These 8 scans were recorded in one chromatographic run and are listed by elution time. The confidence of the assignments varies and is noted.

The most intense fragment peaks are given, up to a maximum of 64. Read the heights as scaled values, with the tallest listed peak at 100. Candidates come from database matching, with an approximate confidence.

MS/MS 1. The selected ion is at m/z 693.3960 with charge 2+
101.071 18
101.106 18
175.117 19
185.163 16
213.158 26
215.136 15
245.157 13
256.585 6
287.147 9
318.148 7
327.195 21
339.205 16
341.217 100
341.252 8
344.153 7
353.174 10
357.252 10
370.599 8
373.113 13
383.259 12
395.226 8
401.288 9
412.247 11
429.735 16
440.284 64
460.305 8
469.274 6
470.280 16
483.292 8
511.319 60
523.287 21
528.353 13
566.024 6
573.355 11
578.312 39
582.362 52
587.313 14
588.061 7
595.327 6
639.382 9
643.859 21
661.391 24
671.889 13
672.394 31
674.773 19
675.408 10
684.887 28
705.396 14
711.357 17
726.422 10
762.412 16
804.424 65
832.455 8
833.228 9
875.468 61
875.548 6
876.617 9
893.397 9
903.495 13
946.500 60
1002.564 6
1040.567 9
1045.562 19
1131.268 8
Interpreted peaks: y1 at 175.117, y4 at 573.355, y7 at 804.424, y8 at 875.468, y9 at 946.500, y10 at 1045.562, y10^2 at 523.287, y11^2 at 587.313, y12^2 at 643.859, b2 at 213.158, b3 at 341.217, b4 at 440.284, b5 at 511.319, b6 at 582.362, b7 at 639.382, b8 at 726.422, b11 at 1040.567, y11-H2O^2 at 578.312, a2 at 185.163, p-NH3^2 at 684.887, immonium Q at 101.071
Peptide matches:
1. VIQVAAGSSNLK[Carbamyl]R (confidence 40%)

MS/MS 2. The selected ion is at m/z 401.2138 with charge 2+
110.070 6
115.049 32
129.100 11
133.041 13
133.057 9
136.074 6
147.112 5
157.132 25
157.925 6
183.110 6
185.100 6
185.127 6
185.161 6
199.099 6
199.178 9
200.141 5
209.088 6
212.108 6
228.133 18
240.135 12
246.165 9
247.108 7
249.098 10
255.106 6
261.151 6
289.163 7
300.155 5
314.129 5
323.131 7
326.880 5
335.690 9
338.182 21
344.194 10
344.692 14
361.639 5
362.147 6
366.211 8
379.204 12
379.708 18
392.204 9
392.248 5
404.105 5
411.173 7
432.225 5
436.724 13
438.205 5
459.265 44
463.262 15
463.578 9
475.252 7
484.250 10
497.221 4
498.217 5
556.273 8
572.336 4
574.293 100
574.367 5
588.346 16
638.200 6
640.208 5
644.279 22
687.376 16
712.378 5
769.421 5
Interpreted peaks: y2 at 289.163, y4 at 459.265, y5 at 574.293, y6 at 687.376, y6^2 at 344.194, b1 at 115.049, b2 at 228.133, a2 at 200.141, p-H2O^2 at 392.204
Peptide matches:
1. [Carbamyl]-AIDGLNR (confidence 75%)

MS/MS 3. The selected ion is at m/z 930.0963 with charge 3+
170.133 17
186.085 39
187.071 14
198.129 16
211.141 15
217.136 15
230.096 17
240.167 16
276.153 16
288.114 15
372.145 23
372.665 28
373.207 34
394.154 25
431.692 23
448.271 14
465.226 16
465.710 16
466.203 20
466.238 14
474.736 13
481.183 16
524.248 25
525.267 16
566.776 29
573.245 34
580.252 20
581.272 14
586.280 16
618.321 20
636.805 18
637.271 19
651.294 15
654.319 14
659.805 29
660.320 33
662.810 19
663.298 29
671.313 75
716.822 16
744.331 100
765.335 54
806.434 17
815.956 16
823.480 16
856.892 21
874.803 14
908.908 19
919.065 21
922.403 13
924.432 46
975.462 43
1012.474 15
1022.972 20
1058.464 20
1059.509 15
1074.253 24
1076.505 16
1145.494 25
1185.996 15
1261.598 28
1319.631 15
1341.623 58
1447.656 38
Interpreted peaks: y2 at 276.153, y3 at 373.207, y6 at 744.331, y6^2 at 372.665, y7^2 at 465.710, y8 at 1058.464, y9 at 1145.494, y9^2 at 573.245, y11 at 1341.623, y11^2 at 671.313, y15^2 at 856.892, y18^2 at 1012.474, b3 at 394.154, b4 at 481.183, b5 at 580.252, b6 at 637.271, b7 at 765.335, b8^2 at 431.692, b9 at 975.462, b10 at 1076.505, b12 at 1261.598, b13^2 at 659.805, b14 at 1447.656, b19^2 at 1022.972, y11-NH3^2 at 662.810, b10-NH3 at 1059.509, b13-NH3^2 at 651.294, p-NH3^3 at 924.432, internal GQ at 186.085, internal GE at 187.071, internal PL at 211.141
Peptide matches:
1. C[Pyro-carbamidomethyl]LHSVGQPLTGQGEPVSQWPC[Carbamidomethyl]NPEK (confidence 70%)

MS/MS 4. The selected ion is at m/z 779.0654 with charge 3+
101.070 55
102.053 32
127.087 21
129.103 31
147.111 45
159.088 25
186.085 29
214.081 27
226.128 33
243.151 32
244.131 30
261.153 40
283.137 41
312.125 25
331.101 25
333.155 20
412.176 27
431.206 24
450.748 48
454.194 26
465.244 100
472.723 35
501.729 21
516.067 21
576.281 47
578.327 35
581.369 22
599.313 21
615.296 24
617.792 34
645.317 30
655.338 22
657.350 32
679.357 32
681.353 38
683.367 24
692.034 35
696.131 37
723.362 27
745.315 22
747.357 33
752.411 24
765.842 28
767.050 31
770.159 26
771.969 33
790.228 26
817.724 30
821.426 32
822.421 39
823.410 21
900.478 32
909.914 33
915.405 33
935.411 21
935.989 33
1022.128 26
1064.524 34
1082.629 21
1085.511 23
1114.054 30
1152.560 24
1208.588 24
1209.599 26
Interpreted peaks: y1 at 147.111, y2 at 261.153, y4 at 465.244, y5 at 578.327, y7 at 821.426, y9 at 1064.524, y10^2 at 576.281, y11 at 1208.588, b6 at 657.350, b9 at 900.478, b9^2 at 450.748, b18^2 at 935.989, y1-H2O at 129.103, y2-NH3 at 244.131, b2-H2O at 283.137, immonium Q at 101.070, immonium E at 102.053, y11 M+1 at 1209.599
Peptide matches:
1. [Carbamyl]-EKLTAASVGVQGSGWGWLGFNK (confidence 25%)
2. EK[Carbamyl]LTAASVGVQGSGWGWLGFNK (confidence 15%)
Localization is not certain.

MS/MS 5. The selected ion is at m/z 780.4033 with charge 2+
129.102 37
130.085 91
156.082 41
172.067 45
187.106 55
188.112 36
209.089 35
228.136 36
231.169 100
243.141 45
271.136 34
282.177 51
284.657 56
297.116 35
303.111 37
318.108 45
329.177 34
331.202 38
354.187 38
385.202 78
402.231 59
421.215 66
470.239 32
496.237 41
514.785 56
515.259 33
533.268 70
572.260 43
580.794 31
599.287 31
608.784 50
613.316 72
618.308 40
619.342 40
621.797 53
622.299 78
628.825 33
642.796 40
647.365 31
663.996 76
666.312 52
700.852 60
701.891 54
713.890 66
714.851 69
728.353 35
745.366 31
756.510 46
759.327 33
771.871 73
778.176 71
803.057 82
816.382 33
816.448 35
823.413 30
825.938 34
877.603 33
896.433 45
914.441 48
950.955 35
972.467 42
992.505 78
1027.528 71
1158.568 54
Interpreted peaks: y2 at 231.169, y4 at 402.231, y5 at 533.268, b2 at 187.106, b6 at 613.316, b7 at 728.353, b9 at 914.441, b10 at 1027.528, b11 at 1158.568, y4-NH3 at 385.202, b5-H2O at 496.237, b9-H2O at 896.433, internal MGN at 303.111
Peptide matches:
1. VSPETVDSVIMGNVL (confidence 99%)
Molecular formula: C67H114N16O24S | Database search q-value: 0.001

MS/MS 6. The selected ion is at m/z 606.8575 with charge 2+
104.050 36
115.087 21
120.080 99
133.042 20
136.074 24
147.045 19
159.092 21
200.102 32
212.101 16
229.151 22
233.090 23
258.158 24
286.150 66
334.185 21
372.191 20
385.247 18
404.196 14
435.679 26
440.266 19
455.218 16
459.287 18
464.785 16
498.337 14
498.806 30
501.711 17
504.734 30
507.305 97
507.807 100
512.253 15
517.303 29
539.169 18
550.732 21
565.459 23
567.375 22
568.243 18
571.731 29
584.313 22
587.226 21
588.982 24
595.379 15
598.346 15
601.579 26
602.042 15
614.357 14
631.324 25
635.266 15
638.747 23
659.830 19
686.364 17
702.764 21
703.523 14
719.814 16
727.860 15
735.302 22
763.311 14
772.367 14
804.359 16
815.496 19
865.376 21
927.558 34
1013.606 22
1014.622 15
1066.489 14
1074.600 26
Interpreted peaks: no ion series assigned
Peptide matches: unknown

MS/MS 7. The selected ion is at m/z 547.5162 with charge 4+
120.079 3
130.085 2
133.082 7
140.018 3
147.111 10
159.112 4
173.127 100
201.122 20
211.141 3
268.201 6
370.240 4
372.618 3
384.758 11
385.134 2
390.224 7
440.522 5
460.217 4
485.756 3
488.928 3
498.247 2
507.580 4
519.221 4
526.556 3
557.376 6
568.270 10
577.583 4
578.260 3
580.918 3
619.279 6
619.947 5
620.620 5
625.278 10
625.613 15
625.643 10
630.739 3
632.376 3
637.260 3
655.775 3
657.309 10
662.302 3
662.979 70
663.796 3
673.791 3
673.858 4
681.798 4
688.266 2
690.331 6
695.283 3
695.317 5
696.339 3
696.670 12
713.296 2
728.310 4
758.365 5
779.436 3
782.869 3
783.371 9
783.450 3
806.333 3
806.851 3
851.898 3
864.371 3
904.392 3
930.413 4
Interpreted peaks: no ion series assigned
Peptide matches: no reliable match

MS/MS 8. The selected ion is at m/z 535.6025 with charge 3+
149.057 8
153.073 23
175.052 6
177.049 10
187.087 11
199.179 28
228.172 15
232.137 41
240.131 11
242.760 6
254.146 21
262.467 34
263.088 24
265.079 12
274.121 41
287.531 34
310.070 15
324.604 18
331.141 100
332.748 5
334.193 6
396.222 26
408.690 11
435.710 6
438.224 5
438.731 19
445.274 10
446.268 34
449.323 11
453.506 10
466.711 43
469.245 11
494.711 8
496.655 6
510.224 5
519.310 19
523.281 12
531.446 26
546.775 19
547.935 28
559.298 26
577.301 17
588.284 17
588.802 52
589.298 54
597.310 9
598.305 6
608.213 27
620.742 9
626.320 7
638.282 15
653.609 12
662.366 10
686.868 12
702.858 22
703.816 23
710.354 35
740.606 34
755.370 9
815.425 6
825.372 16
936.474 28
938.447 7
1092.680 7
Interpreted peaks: y2 at 232.137, y4 at 446.268, y5 at 577.301, y8 at 936.474, y11^2 at 588.284, b1 at 175.052, b2 at 274.121, b3 at 331.141, b6 at 598.305, y5-H2O at 559.298, internal PAA at 240.131, internal GVP at 254.146
Peptide matches:
1. [Carbamyl]-MVGVPAALDMMLTGR (confidence 90%)
Molecular formula: C67H117N19O20S3 | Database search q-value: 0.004

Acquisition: The sample was prepared from Homo sapiens. Sample details: strain: HepaRG; material: differentiated HepaRG cells; genotype: vector control. The proteins were cleaved with trypsin. The instrument in this experiment was 6550 iFunnel Q-TOF LC/MS.